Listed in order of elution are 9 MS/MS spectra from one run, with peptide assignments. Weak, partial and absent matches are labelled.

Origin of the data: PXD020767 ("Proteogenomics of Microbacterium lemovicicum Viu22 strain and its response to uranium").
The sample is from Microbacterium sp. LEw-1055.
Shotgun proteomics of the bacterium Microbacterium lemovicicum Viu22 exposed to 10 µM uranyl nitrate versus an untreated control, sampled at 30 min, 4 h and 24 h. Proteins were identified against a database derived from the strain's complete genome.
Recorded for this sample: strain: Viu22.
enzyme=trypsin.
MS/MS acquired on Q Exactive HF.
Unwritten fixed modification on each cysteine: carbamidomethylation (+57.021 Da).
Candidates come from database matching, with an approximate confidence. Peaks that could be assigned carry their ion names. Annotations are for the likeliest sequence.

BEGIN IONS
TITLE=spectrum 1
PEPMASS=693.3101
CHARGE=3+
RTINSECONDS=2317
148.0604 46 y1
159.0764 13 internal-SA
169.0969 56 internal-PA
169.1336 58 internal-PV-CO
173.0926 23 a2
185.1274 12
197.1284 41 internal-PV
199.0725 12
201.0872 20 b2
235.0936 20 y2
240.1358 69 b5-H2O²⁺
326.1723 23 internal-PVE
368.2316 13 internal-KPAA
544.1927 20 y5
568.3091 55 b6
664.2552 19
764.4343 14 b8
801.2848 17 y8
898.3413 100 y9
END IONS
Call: AEKPAAPVESAEPAADATDSE + a sodium ion in place of a proton (+21.982 Da) (site open)
How sure: 40%

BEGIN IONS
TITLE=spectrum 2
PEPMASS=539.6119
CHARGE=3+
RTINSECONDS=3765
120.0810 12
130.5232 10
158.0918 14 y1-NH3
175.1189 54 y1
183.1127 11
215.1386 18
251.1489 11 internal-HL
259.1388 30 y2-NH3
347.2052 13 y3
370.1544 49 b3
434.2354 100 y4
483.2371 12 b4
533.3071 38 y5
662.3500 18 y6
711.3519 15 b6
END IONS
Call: TMHLVELEEVSATR isolated at M+2
How sure: 99%
Molecular formula: C68H115N19O24S

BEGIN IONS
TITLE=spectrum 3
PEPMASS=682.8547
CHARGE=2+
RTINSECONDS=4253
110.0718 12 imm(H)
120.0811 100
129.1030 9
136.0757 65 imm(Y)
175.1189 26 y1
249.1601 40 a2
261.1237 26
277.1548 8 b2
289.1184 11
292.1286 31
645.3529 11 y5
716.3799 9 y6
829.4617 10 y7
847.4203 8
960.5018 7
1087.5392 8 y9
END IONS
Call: YLEELAGLYHR isolated at M+1
How sure: 99%
Molecular formula: C63H94N16O18

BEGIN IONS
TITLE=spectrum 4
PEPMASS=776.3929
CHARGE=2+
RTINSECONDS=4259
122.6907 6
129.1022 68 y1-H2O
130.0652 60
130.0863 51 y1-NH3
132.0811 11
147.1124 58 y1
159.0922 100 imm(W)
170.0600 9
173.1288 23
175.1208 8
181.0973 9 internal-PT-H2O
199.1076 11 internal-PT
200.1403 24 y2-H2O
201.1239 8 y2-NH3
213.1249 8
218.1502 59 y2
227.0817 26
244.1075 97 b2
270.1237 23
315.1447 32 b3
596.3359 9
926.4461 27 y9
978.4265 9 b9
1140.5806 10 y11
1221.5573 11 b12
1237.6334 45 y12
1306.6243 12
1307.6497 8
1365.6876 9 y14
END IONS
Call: WGAPTITNDGVSIAK with a sodium ion in place of a proton (+21.982 Da); the site is not settled
How sure: 90%

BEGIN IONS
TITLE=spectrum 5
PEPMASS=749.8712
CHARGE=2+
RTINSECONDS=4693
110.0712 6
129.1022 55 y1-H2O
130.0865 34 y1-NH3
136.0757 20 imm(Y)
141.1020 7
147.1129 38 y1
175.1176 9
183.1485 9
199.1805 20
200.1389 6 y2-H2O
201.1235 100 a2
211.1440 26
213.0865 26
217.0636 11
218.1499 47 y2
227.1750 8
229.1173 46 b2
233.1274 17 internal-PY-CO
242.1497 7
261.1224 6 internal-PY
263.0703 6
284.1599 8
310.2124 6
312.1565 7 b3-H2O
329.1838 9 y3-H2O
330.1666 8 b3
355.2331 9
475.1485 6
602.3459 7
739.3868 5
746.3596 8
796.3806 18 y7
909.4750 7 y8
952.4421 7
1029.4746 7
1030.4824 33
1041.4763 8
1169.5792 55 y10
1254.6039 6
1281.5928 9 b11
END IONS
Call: DLTPYLGQEIEAK with a sodium ion in place of a proton (+21.982 Da) (unlocalised)
How sure: 90%

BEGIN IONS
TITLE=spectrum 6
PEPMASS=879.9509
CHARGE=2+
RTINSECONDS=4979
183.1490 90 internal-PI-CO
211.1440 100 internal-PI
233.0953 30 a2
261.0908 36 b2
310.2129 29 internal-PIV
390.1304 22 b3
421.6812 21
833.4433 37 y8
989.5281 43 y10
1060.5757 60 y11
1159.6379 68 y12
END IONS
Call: MEEPIVAGVATDLSQAK
How sure: 90%
Molecular formula: C75H127N19O27S
Specificity: one end was not made by the enzyme

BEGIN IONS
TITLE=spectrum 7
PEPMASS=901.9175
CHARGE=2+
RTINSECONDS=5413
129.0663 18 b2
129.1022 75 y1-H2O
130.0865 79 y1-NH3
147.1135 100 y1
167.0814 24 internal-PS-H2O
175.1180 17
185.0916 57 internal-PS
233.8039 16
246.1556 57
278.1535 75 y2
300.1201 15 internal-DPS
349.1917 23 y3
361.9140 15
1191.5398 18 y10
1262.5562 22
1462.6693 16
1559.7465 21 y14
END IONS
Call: GADPSLASSEFLQEAMK with a sodium ion in place of a proton (+21.982 Da) (unlocalised)
How sure: 90%

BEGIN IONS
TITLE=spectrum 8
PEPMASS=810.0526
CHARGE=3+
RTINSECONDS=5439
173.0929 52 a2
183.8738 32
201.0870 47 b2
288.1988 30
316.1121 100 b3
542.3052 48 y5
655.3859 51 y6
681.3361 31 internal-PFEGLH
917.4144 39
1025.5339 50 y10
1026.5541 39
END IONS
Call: AEDMEPFEGLHFPASDIPAQAR
How sure: 60%

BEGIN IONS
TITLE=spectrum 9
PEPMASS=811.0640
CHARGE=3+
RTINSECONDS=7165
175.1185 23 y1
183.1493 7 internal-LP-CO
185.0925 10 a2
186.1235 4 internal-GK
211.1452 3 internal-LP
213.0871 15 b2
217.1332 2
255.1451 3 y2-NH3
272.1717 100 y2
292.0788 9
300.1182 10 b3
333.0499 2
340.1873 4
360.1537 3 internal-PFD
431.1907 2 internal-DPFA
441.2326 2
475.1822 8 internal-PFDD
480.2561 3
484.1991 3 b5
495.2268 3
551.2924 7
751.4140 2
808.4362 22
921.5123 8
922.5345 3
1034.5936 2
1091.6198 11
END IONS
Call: PDSPSPFDDPFADLFGKLPDPR isolated at M+1
How sure: 60%